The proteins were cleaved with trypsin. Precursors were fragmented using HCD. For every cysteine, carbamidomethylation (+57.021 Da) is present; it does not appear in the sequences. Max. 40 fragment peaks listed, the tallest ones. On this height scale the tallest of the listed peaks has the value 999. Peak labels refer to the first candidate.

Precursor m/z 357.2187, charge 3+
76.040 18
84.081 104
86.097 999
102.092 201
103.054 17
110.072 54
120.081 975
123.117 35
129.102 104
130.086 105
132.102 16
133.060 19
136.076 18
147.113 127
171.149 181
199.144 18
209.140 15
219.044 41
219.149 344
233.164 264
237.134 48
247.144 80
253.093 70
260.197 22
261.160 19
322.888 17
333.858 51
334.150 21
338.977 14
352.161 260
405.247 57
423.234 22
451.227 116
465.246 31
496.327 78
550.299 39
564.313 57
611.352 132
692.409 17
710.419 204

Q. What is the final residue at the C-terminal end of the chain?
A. Lysine, symbol K.

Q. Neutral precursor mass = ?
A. Result 1068.634 Da; calc: (m/z − 1.00728) × 3.

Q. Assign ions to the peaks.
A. 147.113: y1 +K, 260.197: y2 +I, 496.327: y4 +HV, 611.352: y5 +D, 710.419: y6 +V, 405.247: y7^2+ +V, 261.160: b2 +LF, 129.102: y1-H2O, 130.086: y1-NH3, 692.409: y6-H2O, 233.164: a2, 171.149: int(VV-CO), 199.144: int(VV), 209.140: int(HV-CO), 219.149: int(FV-CO), 237.134: int(HV), 247.144: int(FV), 253.093: int(DH), 352.161: int(VDH), 451.227: int(VVDH), 465.246: int(DHVI), 84.081: immonium K-NH3, 86.097: immonium L/I, 110.072: immonium H, 120.081: immonium F

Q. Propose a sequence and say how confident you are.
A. LFVVDHVIK, probability 0.99

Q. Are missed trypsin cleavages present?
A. Missed sites: 0.

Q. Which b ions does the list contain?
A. b2.